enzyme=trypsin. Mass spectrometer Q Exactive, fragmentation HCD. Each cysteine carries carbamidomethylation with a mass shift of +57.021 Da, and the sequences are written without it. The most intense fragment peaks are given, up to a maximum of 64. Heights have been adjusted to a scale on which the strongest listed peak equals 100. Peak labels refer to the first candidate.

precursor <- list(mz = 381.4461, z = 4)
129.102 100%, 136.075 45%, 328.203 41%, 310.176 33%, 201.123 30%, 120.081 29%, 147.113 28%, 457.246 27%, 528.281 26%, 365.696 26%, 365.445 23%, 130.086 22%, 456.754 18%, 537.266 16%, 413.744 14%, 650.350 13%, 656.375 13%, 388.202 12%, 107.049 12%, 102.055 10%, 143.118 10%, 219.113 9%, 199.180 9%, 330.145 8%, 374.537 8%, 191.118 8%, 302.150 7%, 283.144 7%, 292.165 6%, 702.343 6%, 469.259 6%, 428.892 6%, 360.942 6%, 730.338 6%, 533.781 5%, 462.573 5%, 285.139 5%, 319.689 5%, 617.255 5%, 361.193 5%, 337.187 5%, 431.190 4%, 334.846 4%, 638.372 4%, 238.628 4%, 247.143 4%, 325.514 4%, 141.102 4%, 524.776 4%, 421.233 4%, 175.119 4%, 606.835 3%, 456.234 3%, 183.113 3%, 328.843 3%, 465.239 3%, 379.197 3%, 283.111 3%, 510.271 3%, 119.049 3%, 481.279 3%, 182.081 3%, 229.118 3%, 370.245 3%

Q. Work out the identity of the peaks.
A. 147.113: y1 +K | 310.176: y2 +Y | 457.246: y3 +F | 528.281: y4 +A | 656.375: y5 +K | 413.744: y7^2 +GL | 606.835: y10^2 +KEE | 129.102: y1-18 | 130.086: y1-17 | 292.165: y2-18 | 510.271: y4-18 | 469.259: y8-18^2 | 533.781: y9-18^2 | 283.111: a2 | 365.445: precursor-64^4 | 370.245: int GLKA | 102.055: immonium E | 120.081: immonium F | 136.075: immonium Y | 365.696: precursor-64^4 13C

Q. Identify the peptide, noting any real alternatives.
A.
  M(ox)YKEEGLKAFYK - 99%

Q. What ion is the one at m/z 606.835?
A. m/z 606.835 represents y10^2, namely the last 10 residues (KEEGLKAFYK), charge 2+.

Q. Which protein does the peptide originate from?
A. Solute carrier family 25 member 3 (SLC25A3, Q00325), residues 207 to 218.